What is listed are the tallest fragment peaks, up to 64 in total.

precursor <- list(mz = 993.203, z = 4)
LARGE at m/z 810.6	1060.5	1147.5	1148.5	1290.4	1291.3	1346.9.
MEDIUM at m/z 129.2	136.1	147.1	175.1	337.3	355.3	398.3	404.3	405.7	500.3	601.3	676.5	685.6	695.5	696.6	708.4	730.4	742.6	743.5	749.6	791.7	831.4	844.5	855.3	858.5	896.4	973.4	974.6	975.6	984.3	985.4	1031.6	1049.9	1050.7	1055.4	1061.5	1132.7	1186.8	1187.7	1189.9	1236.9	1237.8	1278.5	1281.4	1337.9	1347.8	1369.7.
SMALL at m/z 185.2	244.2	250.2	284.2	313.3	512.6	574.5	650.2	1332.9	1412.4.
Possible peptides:
- IRQPSIDLTDDDQTSSVPHSAISDIMSSDQETYSCK 99%
Elemental formula: C163H261N45O66S2; Explained intensity: 58%; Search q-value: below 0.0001; Species: Mus musculus; Stretches of unproven order: I1-Q3, P4-I6, L8-T9, S15-V17, H19-A21, I22-D24
Fragment annotation: 147.1 is y1 | 250.2 is y2 | 337.3 is y3 | 500.3 is y4 | 601.3 is y5 | 730.4 is y6 | 858.5 is y7 | 973.4 is y8 | 1060.5 is y9 | 1147.5 is y10 | 574.5 is y10²⁺ | 1278.5 is y11 | 1049.9 is y19²⁺ | 1186.8 is y22²⁺ | 791.7 is y22³⁺ | 398.3 is b3 | 695.5 is b6 | 810.6 is b7 | 512.6 is b9²⁺ | 1369.7 is b12 | 685.6 is b12²⁺ | 749.6 is b13²⁺ | 985.4 is b18²⁺ | 1132.7 is b21²⁺ | 1290.4 is b24²⁺ | 1346.9 is b25²⁺ | 1412.4 is b26²⁺ | 129.2 is y1-H2O | 1337.9 is b25-H2O²⁺ | 136.1 is Y immonium | 696.6 is b6 isotope | 1061.5 is y9 isotope | 1148.5 is y10 isotope

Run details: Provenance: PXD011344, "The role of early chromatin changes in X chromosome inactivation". Organism(s): Mus musculus. The sample: strain: TX1072 female embryonic stem cell line or derived clone; material: embryonic stem cell nuclear extract; extract: anti-FLAG immunoprecipitation, on-bead digest. The digesting enzyme was trypsin. Precursors were fragmented using HCD; instrument: Orbitrap Fusion. Fragments were measured at unit resolution, so match them within 0.5 m/z.